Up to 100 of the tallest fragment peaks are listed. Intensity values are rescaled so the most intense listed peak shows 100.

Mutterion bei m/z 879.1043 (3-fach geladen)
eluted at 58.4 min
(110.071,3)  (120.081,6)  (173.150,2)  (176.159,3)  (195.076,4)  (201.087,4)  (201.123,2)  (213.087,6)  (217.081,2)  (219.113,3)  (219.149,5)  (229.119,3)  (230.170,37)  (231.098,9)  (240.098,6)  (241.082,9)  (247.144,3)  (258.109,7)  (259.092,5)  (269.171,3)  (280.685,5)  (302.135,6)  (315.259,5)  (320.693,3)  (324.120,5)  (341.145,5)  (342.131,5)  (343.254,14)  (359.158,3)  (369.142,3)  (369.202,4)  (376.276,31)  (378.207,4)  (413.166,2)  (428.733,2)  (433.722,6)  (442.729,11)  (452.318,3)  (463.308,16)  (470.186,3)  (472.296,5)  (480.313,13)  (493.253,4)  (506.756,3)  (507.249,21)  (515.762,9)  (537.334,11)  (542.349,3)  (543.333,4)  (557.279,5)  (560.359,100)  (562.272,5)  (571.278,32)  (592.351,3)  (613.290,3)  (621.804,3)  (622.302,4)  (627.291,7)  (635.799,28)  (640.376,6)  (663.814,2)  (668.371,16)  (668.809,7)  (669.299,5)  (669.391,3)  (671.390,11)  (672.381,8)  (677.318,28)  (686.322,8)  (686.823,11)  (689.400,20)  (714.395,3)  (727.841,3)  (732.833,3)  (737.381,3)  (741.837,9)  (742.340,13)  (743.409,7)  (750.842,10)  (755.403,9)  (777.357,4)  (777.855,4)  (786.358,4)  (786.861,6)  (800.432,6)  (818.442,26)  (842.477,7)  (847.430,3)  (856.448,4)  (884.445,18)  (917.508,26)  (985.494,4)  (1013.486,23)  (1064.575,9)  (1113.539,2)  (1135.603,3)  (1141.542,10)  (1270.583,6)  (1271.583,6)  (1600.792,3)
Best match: (tmt)-LHGMSEEQETEAFVEEPSK(tmt) [0.99]
Molecular formula: C108[13C]8H181N25[15N]2O40S
Monoisotopic mass: 2634.2889 Da
Matched intensity: 86%
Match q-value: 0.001
Cleavage: one end was not made by the enzyme
Order taken from the database: none
Ion assignments: 376.276 is y1, 463.308 is y2, 560.359 is y3, 280.685 is y3(2+), 689.400 is y4, 818.442 is y5, 917.508 is y6, 1064.575 is y7, 1135.603 is y8, 343.254 is b1, 480.313 is b2, 537.334 is b3, 269.171 is b3(2+), 668.371 is b4, 755.403 is b5, 378.207 is b5(2+), 884.445 is b6, 442.729 is b6(2+), 1013.486 is b7, 507.249 is b7(2+), 1141.542 is b8, 571.278 is b8(2+), 1270.583 is b9, 635.799 is b9(2+), 686.322 is b10(2+), 750.842 is b11(2+), 786.358 is b12(2+), 542.349 is y3-H2O, 543.333 is y3-NH3, 671.390 is y4-H2O, 672.381 is y4-NH3, 800.432 is y5-H2O, 369.202 is b5-H2O(2+), 433.722 is b6-H2O(2+), 562.272 is b8-H2O(2+), 627.291 is b9-NH3(2+), 677.318 is b10-H2O(2+), 741.837 is b11-H2O(2+), 742.340 is b11-NH3(2+), 777.357 is b12-H2O(2+), 777.855 is b12-NH3(2+), 315.259 is a1, 452.318 is a2, 640.376 is a4, 856.448 is a6, 985.494 is a7, 201.087 is int(EA), 201.123 is int(VE-CO), 213.087 is int(ET-H2O), 217.081 is int(SE), 219.113 is int(AF), 219.149 is int(FV-CO), 229.119 is int(VE), 231.098 is int(ET), 240.098 is int(EQ-H2O), 241.082 is int(EE-H2O), 247.144 is int(FV), 258.109 is int(EQ), 259.092 is int(EE), 302.135 is int(TEA), 341.145 is int(QET-H2O), 359.158 is int(QET), 110.071 is H immonium, 120.081 is F immonium, 230.170 is cleaved tag, 686.823 is b10(2+) M+1, 786.861 is b12(2+) M+1, 1271.583 is b9 M+1

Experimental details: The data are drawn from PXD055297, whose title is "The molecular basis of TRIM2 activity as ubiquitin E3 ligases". Species listed for the study: Homo sapiens and Mus musculus. The sample: method: TMT isobaric labelling, high pH reversed-phase fractionation, nanoLC-MS/MS DDA; fraction: fraction 7. The protein sample was treated with trypsin for digestion. Method used for fragmentation: HCD.